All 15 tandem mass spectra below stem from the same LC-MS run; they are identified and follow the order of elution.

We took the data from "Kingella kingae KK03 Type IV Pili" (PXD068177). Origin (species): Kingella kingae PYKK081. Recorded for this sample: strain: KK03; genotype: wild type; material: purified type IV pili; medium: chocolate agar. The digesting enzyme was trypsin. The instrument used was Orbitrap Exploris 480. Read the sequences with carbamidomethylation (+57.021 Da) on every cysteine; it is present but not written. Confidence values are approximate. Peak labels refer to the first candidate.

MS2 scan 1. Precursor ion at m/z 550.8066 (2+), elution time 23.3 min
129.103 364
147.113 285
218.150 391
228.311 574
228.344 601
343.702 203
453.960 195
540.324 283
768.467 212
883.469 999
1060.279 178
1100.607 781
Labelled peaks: 129.103 [y1-18]; 147.113 [y1]; 218.150 [y2]; 540.324 [b5]; 883.469 [b8]; 1100.607 [p]
What it could be:
1) RAAQIVEDAK - 90%
Order not fixed by the main ion series: R1-I5, V6-D8

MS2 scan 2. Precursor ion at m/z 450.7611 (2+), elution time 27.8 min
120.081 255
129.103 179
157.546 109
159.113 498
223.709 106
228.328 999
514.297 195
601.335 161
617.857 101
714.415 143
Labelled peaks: 129.103 [y1-18]; 159.113 [a2]; 514.297 [y5]; 601.335 [y6]; 714.415 [y7]
What it could be:
1) SVISPAAQK - 90%
Order not fixed by the main ion series: S1-V2, P5-K9

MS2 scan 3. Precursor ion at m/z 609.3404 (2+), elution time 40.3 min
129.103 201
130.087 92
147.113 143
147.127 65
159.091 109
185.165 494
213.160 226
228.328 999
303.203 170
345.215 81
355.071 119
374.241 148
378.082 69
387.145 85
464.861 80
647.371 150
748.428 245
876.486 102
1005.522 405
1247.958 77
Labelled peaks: 129.103 [y1-18]; 130.087 [y1-17]; 147.113 [y1]; 185.165 [a2]; 213.160 [b2]; 303.203 [y3]; 374.241 [y4]; 647.371 [y7]; 748.428 [y8]; 876.486 [y9]; 1005.522 [y10]
What it could be:
1) LVEQTSSVAGVK - 99%
Order not fixed by the main ion series: L1-V2, S6-V8, G10-V11

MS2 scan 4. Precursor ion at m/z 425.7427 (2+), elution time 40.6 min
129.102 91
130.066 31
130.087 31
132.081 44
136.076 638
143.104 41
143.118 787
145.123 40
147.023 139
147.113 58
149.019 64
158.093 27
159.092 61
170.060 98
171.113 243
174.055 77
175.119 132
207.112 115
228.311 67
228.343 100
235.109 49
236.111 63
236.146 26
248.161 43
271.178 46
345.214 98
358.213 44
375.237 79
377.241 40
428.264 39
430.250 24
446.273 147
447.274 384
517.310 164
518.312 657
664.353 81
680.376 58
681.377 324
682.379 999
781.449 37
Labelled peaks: 136.076 [Y immonium]; 143.118 [a2]; 158.093 [y1-17]; 171.113 [b2]; 175.119 [y1]; 271.178 [y2-17]; 358.213 [y3-17]; 375.237 [y3]; 428.264 [y4-18]; 446.273 [y4]; 517.310 [y5]; 680.376 [y6]
What it could be:
1) AVYAASLR - 99%
Order not fixed by the main ion series: A1-V2, S6-L7

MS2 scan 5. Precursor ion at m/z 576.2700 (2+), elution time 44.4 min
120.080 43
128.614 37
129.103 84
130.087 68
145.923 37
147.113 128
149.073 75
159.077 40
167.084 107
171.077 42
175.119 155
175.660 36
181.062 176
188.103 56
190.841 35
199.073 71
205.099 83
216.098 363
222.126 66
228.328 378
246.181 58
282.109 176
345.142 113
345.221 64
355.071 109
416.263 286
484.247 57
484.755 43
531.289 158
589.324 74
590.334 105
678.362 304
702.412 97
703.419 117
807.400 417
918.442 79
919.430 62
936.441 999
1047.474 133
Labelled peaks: 120.080 [F immonium]; 175.119 [y1]; 188.103 [a2]; 199.073 [b2-17]; 216.098 [b2]; 345.142 [b3]; 345.221 [y3]; 416.263 [y4]; 531.289 [y5]; 678.362 [y6]; 807.400 [y7]; 918.442 [y8-18]; 936.441 [y8]; 1047.474 [y9-17]
What it could be:
1) SQEEFDAAVR - 99%
Order not fixed by the main ion series: S1-Q2, A8-V9

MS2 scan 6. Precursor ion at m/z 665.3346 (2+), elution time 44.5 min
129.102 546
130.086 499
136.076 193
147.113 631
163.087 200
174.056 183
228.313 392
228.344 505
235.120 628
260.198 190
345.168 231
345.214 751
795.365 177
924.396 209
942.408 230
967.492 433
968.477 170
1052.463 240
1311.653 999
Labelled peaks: 129.102 [y1-18]; 130.086 [y1-17]; 147.113 [y1]; 235.120 [b2]; 260.198 [y2]; 345.168 [b3-18]; 795.365 [b7-18]; 924.396 [b8-18]; 942.408 [b8]; 967.492 [y8]; 1052.463 [b9-18]
What it could be:
1) HPQFMTAEQIK - 99%
Order not fixed by the main ion series: H1-P2, F4-E8

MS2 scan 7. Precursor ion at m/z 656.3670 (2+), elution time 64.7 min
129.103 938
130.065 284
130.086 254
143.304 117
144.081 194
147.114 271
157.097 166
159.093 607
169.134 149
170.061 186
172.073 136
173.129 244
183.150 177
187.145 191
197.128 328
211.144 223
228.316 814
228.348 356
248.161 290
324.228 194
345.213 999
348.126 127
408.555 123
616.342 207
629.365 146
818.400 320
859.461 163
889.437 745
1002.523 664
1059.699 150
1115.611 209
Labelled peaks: 169.134 [a2]; 197.128 [b2]; 324.228 [PLL internal]; 616.342 [y6]; 818.400 [y8]; 889.437 [y9]; 1002.523 [y10]; 1115.611 [y11]
What it could be:
1) VPLLASDTGSVPR - 90%
Order not fixed by the main ion series: V1-P2, S6-D7, T8-R13

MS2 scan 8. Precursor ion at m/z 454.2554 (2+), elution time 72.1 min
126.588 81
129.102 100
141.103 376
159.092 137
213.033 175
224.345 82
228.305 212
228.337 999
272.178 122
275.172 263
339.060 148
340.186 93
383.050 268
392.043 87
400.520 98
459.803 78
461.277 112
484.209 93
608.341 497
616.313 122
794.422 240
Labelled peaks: 129.102 [y1-18]; 159.092 [W immonium]; 272.178 [a2]; 275.172 [y3]; 461.277 [y5]; 608.341 [y6]; 794.422 [y7]
What it could be:
1) IWFSVGAK - 99%
Order not fixed by the main ion series: S4-V5, G6-K8

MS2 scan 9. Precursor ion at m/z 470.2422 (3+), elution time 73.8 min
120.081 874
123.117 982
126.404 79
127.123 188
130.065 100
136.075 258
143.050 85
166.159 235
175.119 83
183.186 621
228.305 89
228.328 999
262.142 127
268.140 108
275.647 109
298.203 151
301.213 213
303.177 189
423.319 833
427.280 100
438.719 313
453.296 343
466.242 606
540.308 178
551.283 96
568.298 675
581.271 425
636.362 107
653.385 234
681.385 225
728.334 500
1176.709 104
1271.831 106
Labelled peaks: 120.081 [F immonium]; 136.075 [Y immonium]; 175.119 [y1]; 268.140 [b2-17]; 275.647 [b4-18^2+]; 303.177 [y3]; 466.242 [y4]; 540.308 [a4]; 568.298 [b4]; 581.271 [y5]; 653.385 [a5]; 681.385 [b5]; 728.334 [y6]
What it could be:
1) QRPWIFDYAGR - 99%
Order not fixed by the main ion series: Q1-W4, A9-G10

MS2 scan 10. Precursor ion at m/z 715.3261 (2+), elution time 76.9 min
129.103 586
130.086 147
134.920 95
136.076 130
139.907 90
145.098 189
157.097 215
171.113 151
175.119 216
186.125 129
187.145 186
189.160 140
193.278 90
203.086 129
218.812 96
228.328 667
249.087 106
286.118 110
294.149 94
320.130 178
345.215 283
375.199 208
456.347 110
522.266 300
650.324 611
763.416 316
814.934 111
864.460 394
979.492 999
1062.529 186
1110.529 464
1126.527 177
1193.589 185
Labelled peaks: 145.098 [a2]; 175.119 [y1]; 320.130 [b3]; 375.199 [y3]; 522.266 [y4]; 650.324 [y5]; 763.416 [y6]; 864.460 [y7]; 979.492 [y8]; 1110.529 [y9]
What it could be:
1) ATM[+15.9949]MDTIQFAER - 85%
2) ATMM[+15.9949]DTIQFAER - 10%
The doubt is over which residue is modified.
Order not fixed by the main ion series: A1-M3, A10-E11

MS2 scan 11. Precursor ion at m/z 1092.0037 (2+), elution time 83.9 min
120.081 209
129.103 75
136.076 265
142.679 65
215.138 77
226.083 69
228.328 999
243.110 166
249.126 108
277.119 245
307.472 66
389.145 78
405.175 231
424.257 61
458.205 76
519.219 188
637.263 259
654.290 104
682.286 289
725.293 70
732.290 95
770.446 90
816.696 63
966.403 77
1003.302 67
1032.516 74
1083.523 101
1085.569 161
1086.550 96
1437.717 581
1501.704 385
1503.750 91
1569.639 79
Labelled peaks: 120.081 [F immonium]; 129.103 [y1-18]; 136.076 [Y immonium]; 249.126 [a2]; 277.119 [b2]; 405.175 [b3]; 519.219 [b4]; 654.290 [a5]; 682.286 [b5]; 770.446 [y6]; 1032.516 [y8]; 1501.704 [y13]
What it could be:
1) FEQNYPASVDM[+15.9949]DYALYLK - 90%
Order not fixed by the main ion series: F1-E2, P6-D10, M11-D12, Y13-K18

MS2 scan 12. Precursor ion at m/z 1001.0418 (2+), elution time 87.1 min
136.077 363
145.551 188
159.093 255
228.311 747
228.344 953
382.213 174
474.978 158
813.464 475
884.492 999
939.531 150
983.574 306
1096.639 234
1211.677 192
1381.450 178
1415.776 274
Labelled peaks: 813.464 [y8]; 884.492 [y9]; 983.574 [y10]; 1096.639 [y11]; 1211.677 [y12]; 1415.776 [y14]
What it could be:
1) VLTGQSGFDLVAPSIANVGR - 90%
Order not fixed by the main ion series: V1-S6, G7-F8, P13-R20

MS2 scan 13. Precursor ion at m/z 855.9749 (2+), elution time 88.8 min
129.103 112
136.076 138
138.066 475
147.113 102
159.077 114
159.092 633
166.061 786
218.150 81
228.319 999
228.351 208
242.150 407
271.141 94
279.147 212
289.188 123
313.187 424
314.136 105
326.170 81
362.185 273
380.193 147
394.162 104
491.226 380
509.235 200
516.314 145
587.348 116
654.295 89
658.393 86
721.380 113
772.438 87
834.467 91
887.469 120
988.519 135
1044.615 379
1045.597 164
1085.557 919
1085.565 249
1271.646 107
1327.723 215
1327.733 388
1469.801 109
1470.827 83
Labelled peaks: 129.103 [y1-18]; 147.113 [y1]; 242.150 [b2]; 313.187 [b3]; 721.380 [y7]; 834.467 [y8]; 1044.615 [y10]; 1327.723 [y13]; 1469.801 [y15]
What it could be:
1) IQAAPADPILGLGEAFK - 90%
Order not fixed by the main ion series: I1-Q2, P5-D7, P8-I9, G11-F16

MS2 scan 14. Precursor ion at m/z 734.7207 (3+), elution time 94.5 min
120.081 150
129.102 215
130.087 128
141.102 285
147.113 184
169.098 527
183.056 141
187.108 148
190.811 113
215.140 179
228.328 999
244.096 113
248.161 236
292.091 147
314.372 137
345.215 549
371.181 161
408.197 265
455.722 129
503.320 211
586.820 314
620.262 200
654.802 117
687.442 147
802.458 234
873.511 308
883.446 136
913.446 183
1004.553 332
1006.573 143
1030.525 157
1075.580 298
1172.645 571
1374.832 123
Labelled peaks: 120.081 [F immonium]; 129.102 [y1-18]; 130.087 [y1-17]; 141.102 [PA-28 internal]; 147.113 [y1]; 169.098 [PA internal]; 215.140 [LT internal]; 248.161 [y2]; 503.320 [y5]; 586.820 [y12^2+]; 687.442 [y7]; 802.458 [y8]; 873.511 [y9]; 913.446 [b8-18]; 1004.553 [y10]; 1030.525 [b9]; 1075.580 [y11]; 1172.645 [y12]
What it could be:
1) ISQFQEPTVPAMADAIAALTK - 90%
Order not fixed by the main ion series: I1-V9, A15-I16, A17-L19

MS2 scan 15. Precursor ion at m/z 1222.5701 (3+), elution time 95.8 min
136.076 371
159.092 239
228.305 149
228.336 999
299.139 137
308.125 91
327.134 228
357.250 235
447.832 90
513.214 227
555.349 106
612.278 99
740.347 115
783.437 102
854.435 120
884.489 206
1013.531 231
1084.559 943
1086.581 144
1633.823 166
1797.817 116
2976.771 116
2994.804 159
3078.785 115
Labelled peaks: 136.076 [Y immonium]; 159.092 [W immonium]; 299.139 [a2]; 327.134 [b2]; 357.250 [y3]; 513.214 [b3]; 555.349 [y5]; 612.278 [b4]; 740.347 [b5]; 783.437 [y7]; 884.489 [y8]; 1013.531 [y9]; 1084.559 [y10]; 1633.823 [y15]
What it could be:
1) YYWVQIFGSDATTSSYYFDSSIAETNNPTPLK - 90%
Order not fixed by the main ion series: I6-Y17, F18-I22, P28-T29, P30-K32